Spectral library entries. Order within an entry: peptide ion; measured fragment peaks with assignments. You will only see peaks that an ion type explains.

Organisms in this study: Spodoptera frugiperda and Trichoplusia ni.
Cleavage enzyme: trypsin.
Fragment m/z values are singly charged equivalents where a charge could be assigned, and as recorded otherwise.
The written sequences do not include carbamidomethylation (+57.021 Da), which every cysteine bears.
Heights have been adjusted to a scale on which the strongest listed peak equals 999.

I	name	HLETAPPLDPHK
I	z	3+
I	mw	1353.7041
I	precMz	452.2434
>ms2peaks
110.072 690 imm H
129.102 256 y1-H2O
130.086 127 y1-NH3
147.113 194 y1
223.155 317 a2
251.150 641 b2
266.161 189 y2-H2O
284.172 297 y2
326.170 234 internal PLD
362.182 169 b3-H2O
363.216 216 y3-H2O
380.193 112 b3
381.225 999 y3
423.224 468 internal PPLD
463.230 355 b4-H2O
481.240 236 b4
496.253 70 y4
524.283 156 a5
534.267 356 b5-H2O
552.278 600 b5
609.335 75 y5
688.380 57 y6-H2O
706.388 493 y6
803.440 190 y7
Reliability: 99%

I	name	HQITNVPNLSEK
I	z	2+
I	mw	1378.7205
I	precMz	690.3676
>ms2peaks
110.072 999 imm H
129.102 165 y1-H2O
130.086 109 y1-NH3
147.113 187 y1
197.128 57 internal VP
212.103 226 internal PN
216.098 58 internal TN
228.134 136 internal NL
248.114 105 b2-H2O
249.098 341 b2-NH3
258.145 134 y2-H2O
266.125 641 b2
276.155 84 y2
311.172 67 internal NVP
315.168 45 internal TNV
325.187 139 internal PNL
329.181 52 internal ITN
361.198 197 b3-H2O
363.187 237 y3
379.208 137 b3
412.218 78 internal TNVP
462.246 38 b4-H2O
476.273 93 y4
541.261 67 internal PNLSE
590.315 48 y5
594.300 113 b5
665.372 74 a6
669.356 54 y6-H2O
670.344 62 y6-NH3
676.344 55 b6-NH3
687.367 784 y6
693.367 334 b6
786.436 76 y7
900.480 59 y8
904.461 84 b8
1001.526 207 y9
1114.611 220 y10
1224.659 50 y11-H2O
1242.678 41 y11
Reliability: 99%

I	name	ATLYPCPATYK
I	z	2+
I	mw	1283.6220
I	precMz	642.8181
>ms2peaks
129.102 527 y1-H2O
130.087 279 y1-NH3
136.076 795 imm Y
145.097 118 a2
147.113 393 y1
155.082 241 b2-H2O
173.092 169 b2
268.166 999 b3-H2O
310.176 101 y2
561.307 97 y5-H2O
579.315 665 y5
739.346 167 y6
836.396 839 y7
999.462 151 y8
Reliability: 99%

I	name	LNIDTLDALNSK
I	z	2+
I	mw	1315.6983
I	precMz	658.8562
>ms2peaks
129.102 104 y1-H2O
130.087 52 y1-NH3
147.113 112 y1
157.134 33 internal AL-CO
185.129 29 internal AL
187.072 33 internal DA
187.144 64 internal TL-CO
189.087 54 internal DT-CO
200.140 323 a2
201.123 75 internal ID-CO
202.082 31 internal NS
211.108 266 b2-NH3
215.139 55 internal TL
216.133 30 y2-H2O
217.082 126 internal DT
228.134 999 b2
229.118 100 internal ID
234.145 119 y2
300.156 94 internal LDA
324.191 28 b3-NH3
341.219 28 b3
343.162 36 internal NID
348.188 321 y3
401.203 52 internal TLDA
445.193 54 internal DTLD
461.272 151 y4
532.310 230 y5
540.269 41 b5-NH3
647.336 222 y6
760.420 127 y7
861.468 203 y8
958.479 119 y9-H2O
976.495 292 y9
1071.573 34 y10-H2O
1089.582 132 y10
1203.618 32 y11
Reliability: 99%